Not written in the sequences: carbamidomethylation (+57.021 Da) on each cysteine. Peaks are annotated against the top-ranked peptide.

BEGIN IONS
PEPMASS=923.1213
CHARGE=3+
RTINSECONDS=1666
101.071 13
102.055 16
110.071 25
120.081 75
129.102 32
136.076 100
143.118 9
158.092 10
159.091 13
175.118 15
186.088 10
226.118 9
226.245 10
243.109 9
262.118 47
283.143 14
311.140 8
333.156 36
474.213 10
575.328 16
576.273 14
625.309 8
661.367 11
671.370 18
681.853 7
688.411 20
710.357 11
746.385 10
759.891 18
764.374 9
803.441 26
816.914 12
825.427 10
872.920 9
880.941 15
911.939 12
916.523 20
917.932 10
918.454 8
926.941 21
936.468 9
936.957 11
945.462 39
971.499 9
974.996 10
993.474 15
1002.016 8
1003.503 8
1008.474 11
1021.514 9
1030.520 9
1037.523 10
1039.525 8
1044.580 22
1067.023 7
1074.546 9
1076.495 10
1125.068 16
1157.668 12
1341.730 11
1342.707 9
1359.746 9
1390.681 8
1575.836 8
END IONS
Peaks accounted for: y1 +R 175.118, y5 575.328, y6 +L 688.411, y7 +D 803.441, y8 +I 916.523, y9 +Q 1044.580, y10 +L 1157.668, y11 +W[Oxidation] 1359.746, y13 +SE 1575.836, y17++ 974.996, y19++ +AQ 1074.546, y20++ +T 1125.068, b2 +FN 262.118, b3 +A 333.156, y1-NH3 158.092, y11-H2O 1341.730, y11-NH3 1342.707, y11-H2O++ 671.370, y18-NH3++ 1030.520, NA internal 186.088, imm(Q) 101.071, imm(E) 102.055, imm(F) 120.081, imm(W) 159.091
Possible peptides:
1) FNAWTAQTNSASEW[Oxidation]LQIDLGSQKR, probability 90%
Modified residues: oxidation on W14 | Molecular formula: C121H183N35O40 | Calculated mass: 2766.3362 Da | Precursor error: +2.1 ppm | Share of listed intensity explained: 44% | Backbone bonds with an ion: 14 of 23

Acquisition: Proteins were digested with trypsin. MS instrument: Orbitrap Exploris 480.